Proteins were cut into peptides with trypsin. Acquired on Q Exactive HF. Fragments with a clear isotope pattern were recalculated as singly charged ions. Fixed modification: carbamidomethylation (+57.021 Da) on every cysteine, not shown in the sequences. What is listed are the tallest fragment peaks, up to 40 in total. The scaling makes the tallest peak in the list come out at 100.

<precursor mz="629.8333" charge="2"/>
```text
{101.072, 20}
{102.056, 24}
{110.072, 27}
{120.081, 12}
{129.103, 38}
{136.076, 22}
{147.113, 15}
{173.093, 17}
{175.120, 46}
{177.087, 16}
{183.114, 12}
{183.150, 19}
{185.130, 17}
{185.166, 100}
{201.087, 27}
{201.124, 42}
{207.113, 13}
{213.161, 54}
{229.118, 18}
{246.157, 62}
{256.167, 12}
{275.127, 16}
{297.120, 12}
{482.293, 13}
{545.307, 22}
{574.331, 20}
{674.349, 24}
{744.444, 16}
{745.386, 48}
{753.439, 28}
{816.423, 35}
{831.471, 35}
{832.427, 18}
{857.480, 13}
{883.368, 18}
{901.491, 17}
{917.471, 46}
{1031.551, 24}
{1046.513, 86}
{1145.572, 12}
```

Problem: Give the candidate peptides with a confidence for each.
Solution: IVETAAELADAR
ID confidence: very high, 99%

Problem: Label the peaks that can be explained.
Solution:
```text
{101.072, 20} ?
{102.056, 24} imm. E
{110.072, 27} ?
{120.081, 12} ?
{129.103, 38} ?
{136.076, 22} ?
{147.113, 15} ?
{173.093, 17} int TA
{175.120, 46} y1
{177.087, 16} ?
{183.114, 12} ?
{183.150, 19} ?
{185.130, 17} int LA
{185.166, 100} a2
{201.087, 27} int AE
{201.124, 42} int VE-28
{207.113, 13} ?
{213.161, 54} b2
{229.118, 18} int VE
{246.157, 62} y2
{256.167, 12} ?
{275.127, 16} ?
{297.120, 12} ?
{482.293, 13} ?
{545.307, 22} y5
{574.331, 20} ?
{674.349, 24} y6
{744.444, 16} ?
{745.386, 48} y7
{753.439, 28} ?
{816.423, 35} y8
{831.471, 35} ?
{832.427, 18} ?
{857.480, 13} ?
{883.368, 18} ?
{901.491, 17} ?
{917.471, 46} y9
{1031.551, 24} ?
{1046.513, 86} y10
{1145.572, 12} ?
```